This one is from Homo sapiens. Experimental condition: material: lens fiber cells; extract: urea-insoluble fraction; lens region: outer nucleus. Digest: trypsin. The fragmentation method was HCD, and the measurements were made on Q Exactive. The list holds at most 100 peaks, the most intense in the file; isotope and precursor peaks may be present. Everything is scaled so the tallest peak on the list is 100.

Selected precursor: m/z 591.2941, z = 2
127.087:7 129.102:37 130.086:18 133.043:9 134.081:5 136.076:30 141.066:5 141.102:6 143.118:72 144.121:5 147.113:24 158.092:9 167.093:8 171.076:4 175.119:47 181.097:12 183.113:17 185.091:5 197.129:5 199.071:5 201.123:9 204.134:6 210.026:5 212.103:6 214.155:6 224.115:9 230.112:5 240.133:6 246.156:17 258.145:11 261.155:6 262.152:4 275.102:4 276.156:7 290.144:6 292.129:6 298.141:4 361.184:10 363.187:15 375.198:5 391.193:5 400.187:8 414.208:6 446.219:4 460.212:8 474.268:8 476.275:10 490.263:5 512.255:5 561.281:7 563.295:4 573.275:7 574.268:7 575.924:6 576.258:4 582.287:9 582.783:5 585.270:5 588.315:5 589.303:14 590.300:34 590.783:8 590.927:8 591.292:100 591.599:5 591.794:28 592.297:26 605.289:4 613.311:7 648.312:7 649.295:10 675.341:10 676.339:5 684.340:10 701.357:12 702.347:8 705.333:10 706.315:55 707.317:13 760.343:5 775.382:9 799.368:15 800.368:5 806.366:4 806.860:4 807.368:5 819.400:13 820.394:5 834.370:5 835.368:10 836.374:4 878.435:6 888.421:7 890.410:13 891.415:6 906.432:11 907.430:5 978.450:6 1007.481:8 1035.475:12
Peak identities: 129.10 [y1-H2O], 130.09 [y1-NH3], 147.11 [y1], 258.15 [y2-H2O], 276.16 [y2], 363.19 [y3], 476.28 [y4], 573.28 [b4-H2O], 574.27 [b4-NH3], 582.29 [parent-H2O++], 591.29 [parent++], 591.79 [parent++ M+1], 592.30 [parent++ M+2], 706.32 [b5], 707.32 [b5 M+1], 819.40 [b6], 878.44 [a7], 888.42 [b7-H2O], 906.43 [b7], 907.43 [b7 M+1], 1007.48 [a8], 1035.48 [b8]
Proposed peptide: (cam)-RTFEDISEK
Confidence: doubtful
Lower-ranked matches: RTFE(cam)DISEK [doubtful]; RTFED(cam)ISEK [doubtful]
Neutral mass: 1180.574 Da